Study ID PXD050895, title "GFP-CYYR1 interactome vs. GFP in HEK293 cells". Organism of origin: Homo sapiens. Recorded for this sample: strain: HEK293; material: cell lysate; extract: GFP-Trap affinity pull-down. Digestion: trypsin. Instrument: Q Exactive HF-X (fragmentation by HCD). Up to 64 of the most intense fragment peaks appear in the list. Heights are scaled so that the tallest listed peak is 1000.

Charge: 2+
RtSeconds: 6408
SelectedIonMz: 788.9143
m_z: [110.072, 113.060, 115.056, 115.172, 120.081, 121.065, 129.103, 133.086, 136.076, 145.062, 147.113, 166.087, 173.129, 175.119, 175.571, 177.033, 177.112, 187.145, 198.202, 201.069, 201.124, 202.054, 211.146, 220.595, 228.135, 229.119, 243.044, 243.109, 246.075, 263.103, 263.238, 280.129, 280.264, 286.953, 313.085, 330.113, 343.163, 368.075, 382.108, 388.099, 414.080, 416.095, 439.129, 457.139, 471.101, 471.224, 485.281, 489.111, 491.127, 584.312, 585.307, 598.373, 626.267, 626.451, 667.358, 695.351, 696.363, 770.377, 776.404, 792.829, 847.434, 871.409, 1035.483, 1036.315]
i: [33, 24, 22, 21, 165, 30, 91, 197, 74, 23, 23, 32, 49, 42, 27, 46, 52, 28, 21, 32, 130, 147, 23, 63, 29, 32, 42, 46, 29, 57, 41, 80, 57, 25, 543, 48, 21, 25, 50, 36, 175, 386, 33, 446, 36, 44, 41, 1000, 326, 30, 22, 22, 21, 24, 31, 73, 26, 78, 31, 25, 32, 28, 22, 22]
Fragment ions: [(166.09, "y1+ +F"), (280.13, "y2+ +N"), (229.12, "b2+ +DI"), (343.16, "b3+ +N"), (471.22, "b4+ +Q"), (584.31, "b5+ +L"), (871.41, "b8+ +SEA"), (263.10, "y2-NH3+"), (201.12, "a2+"), (120.08, "imm F")]
Sequence: DINQLSEALLSLNF
Probability: 90%
Precursor error: -0.2 ppm
Matched intensity: 11%
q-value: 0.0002
Protein's organism: Homo sapiens
Observed mass: 1575.814 Da
Residues whose order the peaks leave open: D1-I2, S6-A8, L9-L12